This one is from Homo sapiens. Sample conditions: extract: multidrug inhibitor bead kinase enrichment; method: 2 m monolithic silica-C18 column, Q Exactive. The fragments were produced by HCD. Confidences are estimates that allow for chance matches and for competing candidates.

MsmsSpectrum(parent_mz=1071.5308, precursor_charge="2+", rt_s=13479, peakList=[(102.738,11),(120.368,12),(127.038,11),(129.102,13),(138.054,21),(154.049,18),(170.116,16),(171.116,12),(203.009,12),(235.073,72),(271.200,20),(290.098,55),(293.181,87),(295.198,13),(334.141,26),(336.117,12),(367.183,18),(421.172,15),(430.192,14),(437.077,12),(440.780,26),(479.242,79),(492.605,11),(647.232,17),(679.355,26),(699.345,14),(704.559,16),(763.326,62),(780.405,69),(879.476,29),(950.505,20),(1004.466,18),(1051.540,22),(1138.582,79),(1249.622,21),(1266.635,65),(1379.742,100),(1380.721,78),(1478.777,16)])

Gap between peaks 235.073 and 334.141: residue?
The spacing comes out at 99.068. That corresponds to valine (V), residue mass 99.068.

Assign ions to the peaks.
y5 = 479.242, y7 +TV = 679.355, y8 +T = 780.405, y9 +V = 879.476, y10 +A = 950.505, y11 +T = 1051.540, y12 +S = 1138.582, y13 +Q = 1266.635, y14 +I = 1379.742, y15 +V = 1478.777, b2 +SM(+15.99) = 235.073, b3 +V = 334.141, b4 +S = 421.172, b7 +ENV = 763.326, b9 +IQ = 1004.466, y1-H2O = 129.102, y13-NH3 = 1249.622, b6-NH3 = 647.232, internal VSEN = 430.192

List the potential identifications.
#1 SM(+15.99)VSENVIQSTAVTTVSSGTK - 99%

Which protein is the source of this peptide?
Aminoacyl tRNA synthase complex-interacting multifunctional protein 1 (AIMP1, Q12904), residues 90 to 110.

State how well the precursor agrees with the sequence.
theoretical_mz=1071.5334; error=-2.4 ppm.